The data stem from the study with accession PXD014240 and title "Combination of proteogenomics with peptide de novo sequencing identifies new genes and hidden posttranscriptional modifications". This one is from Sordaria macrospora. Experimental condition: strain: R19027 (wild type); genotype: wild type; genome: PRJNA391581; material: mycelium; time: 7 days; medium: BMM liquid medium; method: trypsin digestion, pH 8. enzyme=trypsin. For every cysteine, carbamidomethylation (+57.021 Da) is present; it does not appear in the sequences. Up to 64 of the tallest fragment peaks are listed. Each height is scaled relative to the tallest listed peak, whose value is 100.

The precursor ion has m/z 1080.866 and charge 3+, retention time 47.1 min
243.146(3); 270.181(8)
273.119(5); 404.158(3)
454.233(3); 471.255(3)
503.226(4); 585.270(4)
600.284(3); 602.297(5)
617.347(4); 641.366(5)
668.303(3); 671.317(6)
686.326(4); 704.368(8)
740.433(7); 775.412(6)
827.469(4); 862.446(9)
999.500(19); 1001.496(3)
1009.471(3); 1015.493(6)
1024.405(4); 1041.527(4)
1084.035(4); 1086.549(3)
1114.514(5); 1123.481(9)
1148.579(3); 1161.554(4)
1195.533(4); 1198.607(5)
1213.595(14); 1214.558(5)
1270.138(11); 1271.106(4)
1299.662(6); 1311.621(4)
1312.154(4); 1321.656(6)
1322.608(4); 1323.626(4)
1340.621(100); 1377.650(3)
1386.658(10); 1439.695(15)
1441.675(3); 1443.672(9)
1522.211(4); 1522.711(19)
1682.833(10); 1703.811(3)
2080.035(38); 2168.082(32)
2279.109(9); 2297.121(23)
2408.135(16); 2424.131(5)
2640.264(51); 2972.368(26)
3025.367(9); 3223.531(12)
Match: VVASNMTLEESPSTINKVPEDHSASGGWVAK
ID confidence: 0.90
PTMs: none | Theoretical neutral mass: 3239.5769 Da | Bonds covered: 14 of 30 | Protein: Glycine cleavage system H protein (SMACR_07976, A0A8S8ZPK6) | Stretches of unproven order: V1-A3, S4-N5, T7-E9, P12-K17, P19-E20, G26-K31
Annotated peaks:
m/z 1340.621: y13
m/z 2080.035: y20
m/z 999.500: y10
m/z 2408.135: y23-NH3
m/z 1439.695: y14
m/z 3025.367: y29-NH3
m/z 2279.109: y22-NH3
m/z 862.446: y9
m/z 270.181: b3
m/z 704.368: y7
m/z 775.412: y8
m/z 641.366: internal PSTINK
m/z 602.297: b6
m/z 1114.514: y11
m/z 273.119: internal ASN
m/z 1311.621: y25-NH3^2
m/z 1084.035: y21^2
m/z 686.326: b7-NH3
m/z 585.270: b6-NH3
m/z 1322.608: y13-H2O
m/z 1161.554: b11
m/z 617.347: y6
m/z 454.233: b5-NH3
m/z 1148.579: y22^2
m/z 243.146: internal NK
m/z 471.255: b5
m/z 404.158: internal ASNM